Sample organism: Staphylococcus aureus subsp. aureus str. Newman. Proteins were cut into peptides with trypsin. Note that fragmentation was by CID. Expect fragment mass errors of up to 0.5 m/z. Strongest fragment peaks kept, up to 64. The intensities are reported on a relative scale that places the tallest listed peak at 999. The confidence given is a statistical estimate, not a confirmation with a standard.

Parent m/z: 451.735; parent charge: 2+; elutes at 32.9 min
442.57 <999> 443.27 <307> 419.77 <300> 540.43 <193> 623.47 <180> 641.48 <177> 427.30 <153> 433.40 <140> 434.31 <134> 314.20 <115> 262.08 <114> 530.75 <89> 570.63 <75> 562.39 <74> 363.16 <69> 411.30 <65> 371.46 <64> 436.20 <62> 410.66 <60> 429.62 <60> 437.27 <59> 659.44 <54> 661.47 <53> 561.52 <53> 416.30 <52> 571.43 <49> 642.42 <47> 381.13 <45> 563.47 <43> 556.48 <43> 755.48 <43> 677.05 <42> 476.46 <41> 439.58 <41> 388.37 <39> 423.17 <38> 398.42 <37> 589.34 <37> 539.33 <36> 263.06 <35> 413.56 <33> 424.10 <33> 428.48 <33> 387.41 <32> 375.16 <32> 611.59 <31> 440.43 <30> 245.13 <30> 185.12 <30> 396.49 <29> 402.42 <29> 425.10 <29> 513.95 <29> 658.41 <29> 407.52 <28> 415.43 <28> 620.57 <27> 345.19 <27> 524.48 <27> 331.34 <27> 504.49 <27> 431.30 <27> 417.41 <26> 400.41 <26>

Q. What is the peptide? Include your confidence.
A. M(ox)NTLIER(+10) (0.99)

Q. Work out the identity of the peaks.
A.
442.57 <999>[parent-H2O^2] 443.27 <307>[?] 419.77 <300>[?] 540.43 <193>[y(4)] 623.47 <180>[y(5)-H2O] 641.48 <177>[y(5)] 427.30 <153>[y(3)] 433.40 <140>[?] 434.31 <134>[?] 314.20 <115>[y(2)] 262.08 <114>[b(2)] 530.75 <89>[?] 570.63 <75>[?] 562.39 <74>[?] 363.16 <69>[b(3)] 411.30 <65>[?] 371.46 <64>[?] 436.20 <62>[?] 410.66 <60>[?] 429.62 <60>[?] 437.27 <59>[?] 659.44 <54>[?] 661.47 <53>[?] 561.52 <53>[?] 416.30 <52>[?] 571.43 <49>[?] 642.42 <47>[y(5) M+1] 381.13 <45>[?] 563.47 <43>[?] 556.48 <43>[?] 755.48 <43>[y(6)] 677.05 <42>[?] 476.46 <41>[?] 439.58 <41>[?] 388.37 <39>[?] 423.17 <38>[?] 398.42 <37>[?] 589.34 <37>[b(5)] 539.33 <36>[?] 263.06 <35>[?] 413.56 <33>[?] 424.10 <33>[?] 428.48 <33>[y(3) M+1] 387.41 <32>[?] 375.16 <32>[?] 611.59 <31>[?] 440.43 <30>[?] 245.13 <30>[b(2)-NH3] 185.12 <30>[y(1)] 396.49 <29>[?] 402.42 <29>[?] 425.10 <29>[?] 513.95 <29>[?] 658.41 <29>[?] 407.52 <28>[?] 415.43 <28>[?] 620.57 <27>[?] 345.19 <27>[b(3)-H2O] 524.48 <27>[?] 331.34 <27>[?] 504.49 <27>[?] 431.30 <27>[?] 417.41 <26>[?] 400.41 <26>[?]